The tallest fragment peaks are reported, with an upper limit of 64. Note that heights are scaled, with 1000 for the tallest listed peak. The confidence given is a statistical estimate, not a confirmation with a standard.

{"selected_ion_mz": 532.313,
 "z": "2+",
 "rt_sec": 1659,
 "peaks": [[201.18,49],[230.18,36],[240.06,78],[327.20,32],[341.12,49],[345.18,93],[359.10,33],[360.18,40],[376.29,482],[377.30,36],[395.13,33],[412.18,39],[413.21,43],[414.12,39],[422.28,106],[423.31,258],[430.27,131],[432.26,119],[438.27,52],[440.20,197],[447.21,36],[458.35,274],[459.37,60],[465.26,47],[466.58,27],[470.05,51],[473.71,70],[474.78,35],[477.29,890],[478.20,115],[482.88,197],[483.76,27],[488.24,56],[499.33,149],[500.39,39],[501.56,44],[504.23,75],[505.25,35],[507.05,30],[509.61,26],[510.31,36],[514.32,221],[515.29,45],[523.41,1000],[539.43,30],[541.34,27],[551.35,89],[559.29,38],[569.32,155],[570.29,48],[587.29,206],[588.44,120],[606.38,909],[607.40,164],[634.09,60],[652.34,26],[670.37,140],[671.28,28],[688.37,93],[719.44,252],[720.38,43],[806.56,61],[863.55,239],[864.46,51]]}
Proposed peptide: VTGSLETK[TMT6plex] (99%)
Modifications: a TMT 6/10/11-plex tag on K8
Elemental formula: C43[13C]4H83N10[15N]O16
Explained intensity: 77%
Cleavages seen: 7 of 7
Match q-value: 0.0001
Source protein: Non-selective voltage-gated ion channel VDAC1 (VDAC1, P21796)
Organism: Homo sapiens
Observed mass: 1062.611 Da
Order taken from the database: none
Marked peaks: 376.29 y1, 477.29 y2, 606.38 y3, 719.44 y4, 806.56 y5, 863.55 y6, 432.26 y6++, 482.88 y7++, 201.18 b2, 345.18 b4, 458.35 b5, 587.29 b6, 688.37 b7, 423.31 y6-H2O++, 240.06 b3-H2O, 327.20 b4-H2O, 440.20 b5-H2O, 569.32 b6-H2O, 670.37 b7-H2O, 230.18 a3, 430.27 a5, 559.29 a6, 523.41 prec-H2O++, 377.30 y1 isotope, 478.20 y2 isotope, 570.29 b6-H2O isotope, 607.40 y3 isotope, 671.28 b7-H2O isotope, 720.38 y4 isotope, 864.46 y6 isotope

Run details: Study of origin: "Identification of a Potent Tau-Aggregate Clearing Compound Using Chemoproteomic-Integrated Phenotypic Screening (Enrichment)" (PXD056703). Derived from Homo sapiens. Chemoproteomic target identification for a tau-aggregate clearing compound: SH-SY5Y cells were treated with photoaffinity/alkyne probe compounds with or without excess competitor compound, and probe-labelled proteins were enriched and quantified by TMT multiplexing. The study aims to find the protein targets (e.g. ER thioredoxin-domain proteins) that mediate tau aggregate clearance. Sample details: strain: SH-SY5Y; material: cell lysate; extract: streptavidin enrichment of probe-labelled proteins. The digesting enzyme was trypsin. Fragmentation by CID; spectra measured on Orbitrap Fusion Lumos. Expect fragment mass errors of up to 0.5 m/z.